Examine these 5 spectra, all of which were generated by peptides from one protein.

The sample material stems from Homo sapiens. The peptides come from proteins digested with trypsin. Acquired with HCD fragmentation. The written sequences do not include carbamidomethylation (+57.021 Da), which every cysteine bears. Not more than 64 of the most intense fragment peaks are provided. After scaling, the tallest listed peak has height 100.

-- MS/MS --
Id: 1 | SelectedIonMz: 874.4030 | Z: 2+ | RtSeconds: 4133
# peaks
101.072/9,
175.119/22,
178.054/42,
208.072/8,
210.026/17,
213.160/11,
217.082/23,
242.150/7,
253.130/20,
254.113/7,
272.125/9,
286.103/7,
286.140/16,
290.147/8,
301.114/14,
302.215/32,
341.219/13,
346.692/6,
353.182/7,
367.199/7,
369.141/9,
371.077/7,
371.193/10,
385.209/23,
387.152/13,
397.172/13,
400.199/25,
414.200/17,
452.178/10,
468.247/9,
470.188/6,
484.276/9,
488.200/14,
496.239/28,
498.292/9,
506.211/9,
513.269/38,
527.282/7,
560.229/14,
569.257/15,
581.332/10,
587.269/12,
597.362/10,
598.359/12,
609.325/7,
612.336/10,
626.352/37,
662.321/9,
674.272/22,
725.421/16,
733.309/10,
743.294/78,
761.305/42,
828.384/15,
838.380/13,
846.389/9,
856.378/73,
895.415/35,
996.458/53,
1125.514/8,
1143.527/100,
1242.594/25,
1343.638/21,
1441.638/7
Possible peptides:
#1 SESTTVFTGQCFIDR (99%)
Fragment matches: 1143.527 (y9), 996.458 (y8), 895.415 (y7), 1242.594 (y10), 217.082 (b2), 175.119 (y1), 1343.638 (y11), 488.200 (b5-H2O), 387.152 (b4-H2O), 838.380 (y6), 587.269 (b6-H2O), 506.211 (b5), 101.072 (Q immonium), 290.147 (y2), 1125.514 (y9-H2O), 286.103 (b3-H2O), 1441.638 (b13-NH3)

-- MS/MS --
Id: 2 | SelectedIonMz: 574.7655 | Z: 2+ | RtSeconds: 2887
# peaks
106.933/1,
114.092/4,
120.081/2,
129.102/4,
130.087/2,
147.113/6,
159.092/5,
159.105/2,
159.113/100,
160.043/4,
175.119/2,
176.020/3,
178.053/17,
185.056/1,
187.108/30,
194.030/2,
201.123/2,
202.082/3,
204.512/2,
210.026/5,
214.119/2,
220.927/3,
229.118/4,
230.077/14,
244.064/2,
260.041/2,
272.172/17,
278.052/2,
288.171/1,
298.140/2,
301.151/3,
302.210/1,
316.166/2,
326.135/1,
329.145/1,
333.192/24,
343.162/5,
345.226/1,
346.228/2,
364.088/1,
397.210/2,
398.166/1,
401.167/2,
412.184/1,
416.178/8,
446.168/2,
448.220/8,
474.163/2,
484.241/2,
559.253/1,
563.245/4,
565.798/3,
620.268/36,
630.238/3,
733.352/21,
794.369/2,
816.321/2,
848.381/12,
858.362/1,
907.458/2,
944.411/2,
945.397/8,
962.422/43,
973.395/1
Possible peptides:
#1 SVNDIGDDWK (99%)
Fragment matches: 159.113 (a2), 962.422 (y8), 620.268 (y5), 187.108 (b2), 333.192 (y2), 733.352 (y6), 230.077 (internal ND), 848.381 (y7), 416.178 (b4), 945.397 (y8-NH3), 448.220 (y3), 147.113 (y1), 159.092 (W immonium), 343.162 (internal NDI), 129.102 (y1-H2O), 229.118 (internal DI), 563.245 (y4), 301.151 (b3), 202.082 (internal ND-CO), 401.167 (internal DIGD), 201.123 (internal DI-CO), 474.163 (internal GDDW), 316.166 (y2-NH3), 130.087 (y1-NH3), 214.119 (internal VN), 944.411 (y8-H2O), 398.166 (b4-H2O), 329.145 (internal VND)

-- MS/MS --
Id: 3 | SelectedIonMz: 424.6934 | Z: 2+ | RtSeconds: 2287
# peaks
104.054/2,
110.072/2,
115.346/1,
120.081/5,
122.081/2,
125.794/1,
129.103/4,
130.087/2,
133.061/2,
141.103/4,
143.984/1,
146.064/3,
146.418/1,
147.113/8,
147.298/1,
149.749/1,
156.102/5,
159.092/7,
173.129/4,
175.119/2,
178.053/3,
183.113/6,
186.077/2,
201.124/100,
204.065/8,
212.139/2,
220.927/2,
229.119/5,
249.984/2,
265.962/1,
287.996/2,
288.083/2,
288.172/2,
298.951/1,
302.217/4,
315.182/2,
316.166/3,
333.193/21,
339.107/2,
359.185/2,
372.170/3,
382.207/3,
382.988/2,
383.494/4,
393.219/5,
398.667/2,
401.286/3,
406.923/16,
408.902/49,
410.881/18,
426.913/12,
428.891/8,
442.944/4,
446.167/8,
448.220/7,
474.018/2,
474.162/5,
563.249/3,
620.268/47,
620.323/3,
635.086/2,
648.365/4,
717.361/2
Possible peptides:
#1 DIGDDWK (99%)
Fragment matches: 201.124 (a2), 620.268 (y5), 333.193 (y2), 147.113 (y1), 159.092 (W immonium), 448.220 (y3), 229.119 (b2), 474.162 (internal GDDW), 129.103 (y1-H2O), 316.166 (y2-NH3), 563.249 (y4), 315.182 (y2-H2O), 288.083 (internal GDD), 130.087 (y1-NH3)

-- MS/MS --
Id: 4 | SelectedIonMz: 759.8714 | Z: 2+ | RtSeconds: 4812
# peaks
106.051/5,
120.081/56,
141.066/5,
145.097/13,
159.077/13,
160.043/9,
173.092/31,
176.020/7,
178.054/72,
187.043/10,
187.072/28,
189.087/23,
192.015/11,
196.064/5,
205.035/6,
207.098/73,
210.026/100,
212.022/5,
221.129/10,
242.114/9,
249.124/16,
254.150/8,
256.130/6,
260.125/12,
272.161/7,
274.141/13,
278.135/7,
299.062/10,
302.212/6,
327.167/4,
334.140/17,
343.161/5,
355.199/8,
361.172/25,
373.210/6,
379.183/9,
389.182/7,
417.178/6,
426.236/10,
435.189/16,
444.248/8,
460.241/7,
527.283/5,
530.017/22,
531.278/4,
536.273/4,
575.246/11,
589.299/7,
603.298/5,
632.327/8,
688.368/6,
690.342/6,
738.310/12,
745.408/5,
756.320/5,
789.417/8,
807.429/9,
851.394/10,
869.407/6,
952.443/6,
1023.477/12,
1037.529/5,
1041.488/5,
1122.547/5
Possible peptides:
#1 GEFTGTYITAVTATS (99%)
Fragment matches: 207.098 (y2), 120.081 (F immonium), 173.092 (internal TA), 187.072 (b2), 361.172 (y4-H2O), 189.087 (y2-H2O), 334.140 (b3), 435.189 (b4), 249.124 (internal FT), 145.097 (internal TA-CO), 159.077 (a2), 274.141 (internal TAT), 260.125 (y3-H2O), 1023.477 (b10-H2O), 738.310 (b7-H2O), 575.246 (b6-H2O), 221.129 (internal FT-CO), 851.394 (b8-H2O), 379.183 (y4), 254.150 (internal TAV-H2O), 632.327 (y7-H2O), 278.135 (y3), 272.161 (internal TAV), 460.241 (y5-H2O), 417.178 (b4-H2O), 869.407 (b8), 373.210 (internal TAVT), 256.130 (internal TAT-H2O), 952.443 (b9-H2O), 756.320 (b7), 745.408 (y8-H2O), 1041.488 (b10), 106.051 (y1), 1122.547 (b11-H2O), 531.278 (y6-H2O)

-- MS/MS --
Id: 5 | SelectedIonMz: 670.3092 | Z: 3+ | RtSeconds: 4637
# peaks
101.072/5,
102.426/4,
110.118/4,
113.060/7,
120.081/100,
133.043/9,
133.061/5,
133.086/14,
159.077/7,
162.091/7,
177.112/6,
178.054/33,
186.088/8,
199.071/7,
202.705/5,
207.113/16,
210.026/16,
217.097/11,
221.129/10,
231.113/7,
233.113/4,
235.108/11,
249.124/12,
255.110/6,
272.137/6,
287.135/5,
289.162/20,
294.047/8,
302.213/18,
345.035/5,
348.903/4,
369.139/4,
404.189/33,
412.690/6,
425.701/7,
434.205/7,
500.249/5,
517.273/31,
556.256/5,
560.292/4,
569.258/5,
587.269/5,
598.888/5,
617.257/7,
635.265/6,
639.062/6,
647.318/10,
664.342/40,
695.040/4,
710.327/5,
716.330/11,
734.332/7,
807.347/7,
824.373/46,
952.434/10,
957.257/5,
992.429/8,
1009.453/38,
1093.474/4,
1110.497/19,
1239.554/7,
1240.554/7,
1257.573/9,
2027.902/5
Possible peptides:
#1 FSESTTVFTGQCFIDRN (99%)
Fragment matches: 120.081 (F immonium), 824.373 (y6), 664.342 (y5), 1009.453 (y8), 404.189 (y3), 517.273 (y4), 289.162 (y2), 1110.497 (y9), 207.113 (a2), 249.124 (internal FT), 235.108 (b2), 217.097 (b2-H2O), 221.129 (internal FT-CO), 952.434 (y7), 647.318 (y5-NH3), 1257.573 (y10), 133.043 (C(cam) immonium), 992.429 (y8-NH3), 186.088 (internal GQ), 807.347 (y6-NH3), 1240.554 (y10-NH3), 159.077 (internal TG), 734.332 (b7-H2O), 434.205 (internal FTGQ), 1239.554 (y10-H2O), 231.113 (internal FT-H2O), 272.137 (y2-NH3), 635.265 (b6-H2O), 412.690 (y6++), 101.072 (Q immonium), 287.135 (internal TGQ), 500.249 (y4-NH3), 133.061 (y1), 1093.474 (y9-NH3)

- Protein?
  Avidin (AVD, P02701, Gallus gallus).

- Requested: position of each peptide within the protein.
  GEFTGTYITAVTATS (51-65), FSESTTVFTGQCFIDRN (96-112), SESTTVFTGQCFIDR (97-111), SVNDIGDDWK (126-135), DIGDDWK (129-135).

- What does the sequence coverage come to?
  42 of its 152 residues (28%).